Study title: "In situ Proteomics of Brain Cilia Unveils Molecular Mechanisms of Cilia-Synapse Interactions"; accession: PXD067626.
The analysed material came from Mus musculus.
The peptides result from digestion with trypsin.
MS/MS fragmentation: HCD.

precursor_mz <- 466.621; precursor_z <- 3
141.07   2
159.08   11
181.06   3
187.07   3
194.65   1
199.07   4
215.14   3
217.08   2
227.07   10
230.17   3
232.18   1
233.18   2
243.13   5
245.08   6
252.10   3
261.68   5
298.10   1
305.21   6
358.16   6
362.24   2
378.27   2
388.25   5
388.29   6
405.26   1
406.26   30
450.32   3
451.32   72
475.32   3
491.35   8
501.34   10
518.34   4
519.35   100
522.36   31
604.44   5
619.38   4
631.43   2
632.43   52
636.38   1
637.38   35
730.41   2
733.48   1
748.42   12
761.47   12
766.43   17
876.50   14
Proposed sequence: (+304.21)-TIIEDAK(+304.21)
Reliability: confident, 99%
Alternatives: none close
PTMs: a TMTpro tag on the N-terminus and a TMTpro tag on K7; Calculated monoisotopic mass: 1396.8423 Da; Bond coverage: 6 of 6; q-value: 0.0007; Species: Mus musculus; Stretches of unproven order: none
Peak identities: 159.08 [int. DA-CO]; 187.07 [int. DA]; 215.14 [int. IE-CO]; 217.08 [int. ED-CO]; 227.07 [int. ED-H2O]; 243.13 [int. IE]; 245.08 [int. ED]; 261.68 [y2 2+]; 305.21 [intact tag]; 358.16 [int. IED]; 378.27 [a1]; 406.26 [b1]; 451.32 [y1]; 491.35 [a2]; 501.34 [b2-H2O]; 519.35 [b2]; 522.36 [y2]; 604.44 [a3]; 619.38 [y3-H2O]; 632.43 [b3]; 637.38 [y3]; 733.48 [a4]; 748.42 [y4-H2O]; 761.47 [b4]; 766.43 [y4]; 876.50 [b5]